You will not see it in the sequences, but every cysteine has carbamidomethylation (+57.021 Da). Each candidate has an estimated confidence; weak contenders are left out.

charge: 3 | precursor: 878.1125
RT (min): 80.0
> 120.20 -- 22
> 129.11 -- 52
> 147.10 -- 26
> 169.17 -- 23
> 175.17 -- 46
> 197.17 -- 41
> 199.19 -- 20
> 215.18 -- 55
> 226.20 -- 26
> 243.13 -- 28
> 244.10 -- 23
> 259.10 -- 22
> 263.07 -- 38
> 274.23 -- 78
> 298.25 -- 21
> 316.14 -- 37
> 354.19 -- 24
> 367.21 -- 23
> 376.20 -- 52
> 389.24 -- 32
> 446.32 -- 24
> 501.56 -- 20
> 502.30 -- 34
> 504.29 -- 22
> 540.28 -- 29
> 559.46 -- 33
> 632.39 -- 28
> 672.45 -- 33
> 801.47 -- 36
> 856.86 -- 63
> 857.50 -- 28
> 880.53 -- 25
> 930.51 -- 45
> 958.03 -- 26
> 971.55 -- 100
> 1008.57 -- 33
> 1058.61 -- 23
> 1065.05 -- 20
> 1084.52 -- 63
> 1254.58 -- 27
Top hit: M[Oxidation]DIQITHQVTEFDKEELLTGLR, firm
Formula: C114H186N30O39S
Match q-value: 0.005
Order not shown by the fragments: M1-D2, H7-D13, T19-L21
Labelled peaks:
ion	m/z
b3	376.20
y1	175.17
y8	930.51
b2	263.07
y7	801.47
y17++	1008.57
y6	672.45
y5	559.46
y16++	958.03
y15-H2O++	880.53
y4	446.32
y9	1058.61
b4	504.29
y18++	1065.05

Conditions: Species: Salmonella phage SPN3US. Sample conditions: material: cells; medium: M9CA medium with glucose. Enzyme: trypsin. Instrument | Orbitrap Fusion Lumos. Fragment masses are of low resolution, good to about 0.5 m/z.